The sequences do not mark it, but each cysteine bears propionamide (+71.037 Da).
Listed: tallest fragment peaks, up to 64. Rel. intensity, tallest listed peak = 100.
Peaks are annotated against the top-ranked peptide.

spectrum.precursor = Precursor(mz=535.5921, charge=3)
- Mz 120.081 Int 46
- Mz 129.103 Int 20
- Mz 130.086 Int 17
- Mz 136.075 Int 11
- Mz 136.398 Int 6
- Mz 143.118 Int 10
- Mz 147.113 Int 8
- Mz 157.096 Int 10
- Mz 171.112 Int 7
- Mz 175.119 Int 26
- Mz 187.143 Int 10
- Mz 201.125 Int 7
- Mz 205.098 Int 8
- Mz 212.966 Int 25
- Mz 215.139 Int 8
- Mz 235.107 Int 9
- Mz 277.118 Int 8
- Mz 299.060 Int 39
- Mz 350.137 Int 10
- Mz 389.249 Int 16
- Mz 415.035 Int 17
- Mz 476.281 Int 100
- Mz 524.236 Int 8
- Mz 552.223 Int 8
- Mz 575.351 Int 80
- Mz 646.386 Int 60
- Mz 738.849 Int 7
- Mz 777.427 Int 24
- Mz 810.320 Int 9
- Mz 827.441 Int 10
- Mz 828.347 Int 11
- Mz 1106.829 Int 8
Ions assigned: 120.081 = immonium F, 136.075 = immonium Y, 143.118 = AV-CO internal, 171.112 = AV internal, 175.119 = y1, 187.143 = TI-CO internal, 215.139 = TI internal, 235.107 = YA internal, 277.118 = FE internal, 350.137 = DYA internal, 389.249 = y3, 476.281 = y4, 524.236 = a5, 552.223 = b5, 575.351 = y5, 646.386 = y6, 777.427 = y7, 810.320 = b7-H2O
Best candidate: TTDYAFEMAVSTIR
Confidence: high
Modifications: none; Calculated monoisotopic mass: 1603.7552 Da; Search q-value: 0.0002; Protein: Hydroxyacid-oxoacid transhydrogenase, mitochondrial (ADHFE1, A6QP15); Position in protein: 41-54; Species: Bos taurus

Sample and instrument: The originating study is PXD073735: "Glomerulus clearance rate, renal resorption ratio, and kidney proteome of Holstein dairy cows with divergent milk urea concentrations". Sample: Bos taurus. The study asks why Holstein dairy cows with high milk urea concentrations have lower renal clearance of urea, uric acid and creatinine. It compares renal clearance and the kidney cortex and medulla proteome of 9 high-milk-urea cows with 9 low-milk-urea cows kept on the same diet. Conditions of this sample: strain: German Holstein; material: kidney cortex and medulla; medium: total mixed ration, 15% crude protein. The protease used was trypsin. Spectrometer: Q Exactive HF.